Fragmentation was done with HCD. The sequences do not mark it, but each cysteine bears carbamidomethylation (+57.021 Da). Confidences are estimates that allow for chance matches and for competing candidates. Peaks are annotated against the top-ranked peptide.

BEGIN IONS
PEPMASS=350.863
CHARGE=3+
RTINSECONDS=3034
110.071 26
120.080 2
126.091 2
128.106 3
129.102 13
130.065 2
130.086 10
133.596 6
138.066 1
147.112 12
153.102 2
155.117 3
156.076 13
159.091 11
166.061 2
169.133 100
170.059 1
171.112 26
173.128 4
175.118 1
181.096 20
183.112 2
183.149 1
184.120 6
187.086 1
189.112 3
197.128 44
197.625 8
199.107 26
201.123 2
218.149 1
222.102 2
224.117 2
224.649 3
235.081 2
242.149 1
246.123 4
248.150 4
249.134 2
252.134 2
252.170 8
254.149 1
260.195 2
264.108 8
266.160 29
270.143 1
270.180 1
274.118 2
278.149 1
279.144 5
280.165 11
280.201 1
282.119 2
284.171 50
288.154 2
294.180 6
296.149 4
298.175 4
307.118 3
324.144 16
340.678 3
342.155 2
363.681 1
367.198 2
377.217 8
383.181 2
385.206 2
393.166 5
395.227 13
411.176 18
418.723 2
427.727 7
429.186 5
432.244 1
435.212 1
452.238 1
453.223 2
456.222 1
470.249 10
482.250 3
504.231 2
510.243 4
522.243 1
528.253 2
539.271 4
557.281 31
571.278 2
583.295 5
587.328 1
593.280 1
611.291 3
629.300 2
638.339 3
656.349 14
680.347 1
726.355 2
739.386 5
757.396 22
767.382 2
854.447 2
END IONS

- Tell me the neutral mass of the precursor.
  That works out to 1049.567 Da: (m/z − 1.00728) × 3.

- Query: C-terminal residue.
  Lysine [K].

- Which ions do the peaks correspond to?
  y1 +K 147.112; y2 +H 284.171; y3 +W 470.249; y4 +S 557.281; y4++ 279.144; y5 +V 656.349; y6 +T 757.396; y7 +P 854.447; y7++ 427.727; b2 +PV 197.128; b3 +P 294.180; b4 +T 395.227; y1-H2O 129.102; y1-NH3 130.086; y2-H2O 266.160; y3-H2O 452.238; y3-NH3 453.223; y4-H2O 539.271; y5-H2O 638.339; y6-H2O 739.386; y7-H2O++ 418.723; b4-H2O 377.217; a2 169.133; int PT-CO 171.112; int TV-CO 173.128; int PT-H2O 181.096; int TV-H2O 183.112; int PT 199.107; int TV 201.123; int SW-CO 246.123; int TVS-H2O 270.143; int SW 274.118; int VPT-H2O 280.165; int TVS 288.154; int WH-CO 296.149; int VPT 298.175; int WH 324.144; int PTVS 385.206; int SWH-H2O 393.166; int SWH 411.176; int VSWH 510.243; imm H 110.071; imm W 159.091

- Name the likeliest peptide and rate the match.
  PVPTVSWHK
Est. probability: 0.99

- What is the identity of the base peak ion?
  m/z: 169.133 | Ion: a2 | Description: the first 2 residues (PV), charge 1+, minus CO